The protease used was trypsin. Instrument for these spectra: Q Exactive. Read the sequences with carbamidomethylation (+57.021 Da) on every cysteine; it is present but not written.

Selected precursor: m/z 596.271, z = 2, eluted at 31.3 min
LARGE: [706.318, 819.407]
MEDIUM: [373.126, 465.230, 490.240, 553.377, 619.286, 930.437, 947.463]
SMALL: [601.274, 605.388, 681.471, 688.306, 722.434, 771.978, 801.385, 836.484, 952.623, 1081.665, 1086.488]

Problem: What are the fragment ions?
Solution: 706.318 (y5) | 819.407 (y6) | 947.463 (y7) | 490.240 (y3) | 930.437 (y7-NH3) | 465.230 (y7-H2O++) | 619.286 (y4) | 688.306 (y5-H2O) | 801.385 (y6-H2O) | 601.274 (y4-H2O)

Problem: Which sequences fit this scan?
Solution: DEQLSEWER
ID confidence: 99%
Alternative assignments: nothing close